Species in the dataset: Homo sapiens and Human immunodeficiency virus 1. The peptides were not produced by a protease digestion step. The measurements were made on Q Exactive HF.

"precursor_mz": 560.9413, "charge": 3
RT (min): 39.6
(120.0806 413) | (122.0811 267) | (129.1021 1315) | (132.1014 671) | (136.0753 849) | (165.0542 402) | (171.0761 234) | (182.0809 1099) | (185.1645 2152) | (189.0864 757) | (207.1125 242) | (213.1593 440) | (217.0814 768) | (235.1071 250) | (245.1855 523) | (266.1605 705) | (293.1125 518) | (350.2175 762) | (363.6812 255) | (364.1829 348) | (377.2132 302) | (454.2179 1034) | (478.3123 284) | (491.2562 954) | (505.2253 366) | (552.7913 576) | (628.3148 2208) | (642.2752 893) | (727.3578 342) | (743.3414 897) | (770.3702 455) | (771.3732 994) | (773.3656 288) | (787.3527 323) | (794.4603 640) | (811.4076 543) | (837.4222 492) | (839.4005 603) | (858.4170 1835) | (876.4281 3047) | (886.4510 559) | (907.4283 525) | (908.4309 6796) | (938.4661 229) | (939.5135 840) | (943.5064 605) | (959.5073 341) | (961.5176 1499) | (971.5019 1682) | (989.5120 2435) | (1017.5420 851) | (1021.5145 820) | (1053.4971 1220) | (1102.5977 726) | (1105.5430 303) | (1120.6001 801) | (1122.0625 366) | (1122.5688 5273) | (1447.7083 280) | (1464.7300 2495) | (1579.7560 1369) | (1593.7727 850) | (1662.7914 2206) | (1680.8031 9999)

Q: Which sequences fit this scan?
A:
1. SEGVRYFVDHNTRT, 0.99

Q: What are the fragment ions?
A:
* 1680.80 = p
* 1464.73 = y12
* 628.31 = y5
* 1053.50 = b9
* 491.26 = y4
* 743.34 = y6
* 1593.77 = y13
* 136.08 = Imm-Y
* 217.08 = b2
* 189.09 = a2
* 839.40 = b7
* 811.41 = a7
* 120.08 = Imm-F
* 377.21 = y3
* 1447.71 = y12-NH3
* 938.47 = b8

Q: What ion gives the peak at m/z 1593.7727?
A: The ion y13 gives the peak at m/z 1593.7727; it corresponds to the last 13 residues (EGVRYFVDHNTRT), charge 1+.